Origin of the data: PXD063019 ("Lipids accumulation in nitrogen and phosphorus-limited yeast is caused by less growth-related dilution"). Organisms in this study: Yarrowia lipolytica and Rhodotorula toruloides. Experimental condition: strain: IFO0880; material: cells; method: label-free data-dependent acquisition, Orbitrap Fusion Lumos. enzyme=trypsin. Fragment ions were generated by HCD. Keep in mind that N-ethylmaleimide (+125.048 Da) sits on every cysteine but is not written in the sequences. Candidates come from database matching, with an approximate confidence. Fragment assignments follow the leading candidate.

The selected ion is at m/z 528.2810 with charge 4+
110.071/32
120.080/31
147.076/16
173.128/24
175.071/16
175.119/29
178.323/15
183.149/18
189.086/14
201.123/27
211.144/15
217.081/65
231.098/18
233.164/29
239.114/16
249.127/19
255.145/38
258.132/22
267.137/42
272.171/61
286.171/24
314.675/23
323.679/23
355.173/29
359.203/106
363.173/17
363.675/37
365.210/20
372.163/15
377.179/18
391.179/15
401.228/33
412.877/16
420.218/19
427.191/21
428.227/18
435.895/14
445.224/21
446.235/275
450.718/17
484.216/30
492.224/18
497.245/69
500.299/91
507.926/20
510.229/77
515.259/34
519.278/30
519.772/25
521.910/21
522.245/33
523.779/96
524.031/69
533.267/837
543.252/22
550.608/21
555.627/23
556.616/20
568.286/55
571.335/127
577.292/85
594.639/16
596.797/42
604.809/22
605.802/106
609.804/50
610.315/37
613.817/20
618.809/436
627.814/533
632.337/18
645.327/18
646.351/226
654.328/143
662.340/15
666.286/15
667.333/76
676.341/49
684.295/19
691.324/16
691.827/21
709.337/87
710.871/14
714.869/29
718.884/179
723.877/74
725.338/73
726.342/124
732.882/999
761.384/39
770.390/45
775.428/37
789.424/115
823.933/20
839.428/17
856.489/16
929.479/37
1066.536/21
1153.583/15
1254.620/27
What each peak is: 175.119 -> y1, 272.171 -> y2, 359.203 -> y3, 446.235 -> y4, 533.267 -> y5, 267.137 -> y5++, 646.351 -> y6, 323.679 -> y6++, 856.489 -> y8, 770.390 -> y15++, 401.228 -> b3, 500.299 -> b4, 571.335 -> b5, 286.171 -> b5++, 929.479 -> b9, 1066.536 -> b10, 1153.583 -> b11, 577.292 -> b11++, 1254.620 -> b12, 627.814 -> b12++, 676.341 -> b13++, 732.882 -> b14++, 789.424 -> b15++, 555.627 -> b16+++, 255.145 -> y2-NH3, 428.227 -> y4-H2O, 515.259 -> y5-H2O, 258.132 -> y5-H2O++, 314.675 -> y6-H2O++, 761.384 -> y15-H2O++, 568.286 -> b11-H2O++, 618.809 -> b12-H2O++, 667.333 -> b13-H2O++, 723.877 -> b14-H2O++, 823.933 -> b16-H2O++, 523.779 -> prec-H2O++++, 147.076 -> internal SS-CO, 173.128 -> internal LS-CO, 175.071 -> internal SS, 183.149 -> internal PL-CO, 189.086 -> internal ST, 201.123 -> internal LS, 211.144 -> internal PL, 110.071 -> immonium H, 120.080 -> immonium F, 524.031 -> prec-H2O++++ isotope
Best hit: RPFVAPSSSHSTPLLSSSPR
Certainty: confident
Not ruled out: none
Modifications: none
Calculated monoisotopic mass: 2109.0967 Da
Mass error: -0.9 ppm
Matched intensity: 72%
Organism: Rhodotorula toruloides
Observed mass: 2109.095 Da